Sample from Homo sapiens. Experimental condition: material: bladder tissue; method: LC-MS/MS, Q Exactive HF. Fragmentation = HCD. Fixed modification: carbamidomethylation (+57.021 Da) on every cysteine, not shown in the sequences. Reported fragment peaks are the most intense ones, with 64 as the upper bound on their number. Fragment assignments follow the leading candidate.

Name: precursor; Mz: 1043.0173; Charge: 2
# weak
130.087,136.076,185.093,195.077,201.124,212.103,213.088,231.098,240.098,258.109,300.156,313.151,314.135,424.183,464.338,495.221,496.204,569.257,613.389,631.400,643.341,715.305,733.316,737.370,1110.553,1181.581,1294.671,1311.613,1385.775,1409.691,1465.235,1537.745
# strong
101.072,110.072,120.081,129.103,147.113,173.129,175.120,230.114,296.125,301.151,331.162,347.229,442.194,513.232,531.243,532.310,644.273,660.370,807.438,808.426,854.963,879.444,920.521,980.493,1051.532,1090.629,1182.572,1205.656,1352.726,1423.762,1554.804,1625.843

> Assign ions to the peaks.
807.438 y(7)+; 1352.726 y(12)+; 1423.762 y(13)+; 513.232 b(5)-H2O+; 1090.629 y(10)+; 920.521 y(8)+; 1205.656 y(11)+; 532.310 y(5)+; 1554.804 y(14)+; 531.243 b(5)+; 442.194 b(4)-H2O+; 230.114 internal TQ; 660.370 y(6)+; 1625.843 y(15)+; 147.113 y(1)+; 120.081 imm. F; 301.151 internal TQA; 129.103 y(1)-H2O+; 173.129 internal SL-CO; 101.072 imm. Q; 347.229 y(3)+; 644.273 b(6)-H2O+; 331.162 internal TTQ; 314.135 b(3)-H2O+; 213.088 b(2)-H2O+; 212.103 internal TQ-H2O; 201.124 internal SL; 715.305 b(7)-H2O+; 313.151 internal TTQ-H2O; 643.341 y(6)-NH3+; 231.098 b(2)+; 130.087 y(1)-NH3+; 733.316 b(7)+

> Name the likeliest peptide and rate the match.
ETTQAMAFDGIIFQGQSLK
Probability: 99%
Runners-up: none